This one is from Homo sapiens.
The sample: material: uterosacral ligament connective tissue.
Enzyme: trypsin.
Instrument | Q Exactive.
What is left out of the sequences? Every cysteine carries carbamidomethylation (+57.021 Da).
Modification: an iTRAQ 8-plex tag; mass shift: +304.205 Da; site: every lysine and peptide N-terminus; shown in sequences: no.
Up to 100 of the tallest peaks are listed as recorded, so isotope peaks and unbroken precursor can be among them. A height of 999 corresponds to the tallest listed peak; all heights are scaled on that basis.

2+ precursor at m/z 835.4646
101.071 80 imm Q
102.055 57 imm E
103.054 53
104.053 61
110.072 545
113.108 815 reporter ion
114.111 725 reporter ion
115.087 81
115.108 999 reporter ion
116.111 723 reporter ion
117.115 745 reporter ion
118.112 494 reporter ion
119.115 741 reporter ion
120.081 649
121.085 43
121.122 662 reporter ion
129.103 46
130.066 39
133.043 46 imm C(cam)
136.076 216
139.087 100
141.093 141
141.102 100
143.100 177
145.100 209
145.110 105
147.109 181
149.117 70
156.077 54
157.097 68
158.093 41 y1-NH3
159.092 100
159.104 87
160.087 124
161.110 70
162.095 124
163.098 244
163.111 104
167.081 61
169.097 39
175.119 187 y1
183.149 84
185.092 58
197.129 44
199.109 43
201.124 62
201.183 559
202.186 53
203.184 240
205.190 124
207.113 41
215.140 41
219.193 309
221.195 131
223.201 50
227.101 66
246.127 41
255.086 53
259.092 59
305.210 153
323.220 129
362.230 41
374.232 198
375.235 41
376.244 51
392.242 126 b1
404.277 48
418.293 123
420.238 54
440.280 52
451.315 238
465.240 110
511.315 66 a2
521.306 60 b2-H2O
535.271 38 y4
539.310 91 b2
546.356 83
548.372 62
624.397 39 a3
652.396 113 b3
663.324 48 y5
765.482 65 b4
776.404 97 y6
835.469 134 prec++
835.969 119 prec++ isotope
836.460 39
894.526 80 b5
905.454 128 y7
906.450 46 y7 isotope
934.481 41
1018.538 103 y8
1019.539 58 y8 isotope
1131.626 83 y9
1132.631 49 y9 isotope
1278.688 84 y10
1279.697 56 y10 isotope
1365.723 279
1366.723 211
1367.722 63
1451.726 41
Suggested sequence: SFLIEIQCISR (0.99)
Mods: only the fixed ones
Calculated monoisotopic mass: 1668.9176 Da
Precursor mass error: -1.8 ppm
Matched intensity: 50%
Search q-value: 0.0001
From protein: Caveolin-1 (CAV1, Q03135)
Species: Homo sapiens
Measured neutral mass: 1668.915 Da